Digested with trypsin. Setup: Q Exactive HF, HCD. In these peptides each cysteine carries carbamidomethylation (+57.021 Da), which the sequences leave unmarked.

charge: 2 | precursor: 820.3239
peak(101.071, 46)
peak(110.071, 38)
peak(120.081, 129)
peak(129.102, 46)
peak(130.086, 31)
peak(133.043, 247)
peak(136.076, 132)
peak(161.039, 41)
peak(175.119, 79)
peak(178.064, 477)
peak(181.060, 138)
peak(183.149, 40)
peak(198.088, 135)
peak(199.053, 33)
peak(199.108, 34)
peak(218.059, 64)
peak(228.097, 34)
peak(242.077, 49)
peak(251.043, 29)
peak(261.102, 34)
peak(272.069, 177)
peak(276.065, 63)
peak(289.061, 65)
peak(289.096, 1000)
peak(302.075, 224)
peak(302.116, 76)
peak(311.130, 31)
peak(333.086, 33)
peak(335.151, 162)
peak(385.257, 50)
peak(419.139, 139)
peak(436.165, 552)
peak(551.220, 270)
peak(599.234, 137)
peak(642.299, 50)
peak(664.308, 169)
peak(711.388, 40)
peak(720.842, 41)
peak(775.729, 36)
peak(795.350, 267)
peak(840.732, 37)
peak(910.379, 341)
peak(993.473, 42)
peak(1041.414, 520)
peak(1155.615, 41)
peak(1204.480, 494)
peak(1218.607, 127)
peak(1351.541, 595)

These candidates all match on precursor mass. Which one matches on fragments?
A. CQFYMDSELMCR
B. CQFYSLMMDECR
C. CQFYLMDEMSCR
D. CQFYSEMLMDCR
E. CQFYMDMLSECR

E, CQFYMDMLSECR.

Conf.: 99%
Peak assignments:
- imm Q, 101.071
- imm F, 120.081
- a1, 133.043
- imm Y, 136.076
- y1, 175.119
- a2, 261.102
- b2-NH3, 272.069
- b2, 289.096
- y2, 335.151
- b3-NH3, 419.139
- b3, 436.165
- y4, 551.220
- b4, 599.234
- y5, 664.308
- y6, 795.350
- y7, 910.379
- y8, 1041.414
- y9, 1204.480
- y10, 1351.541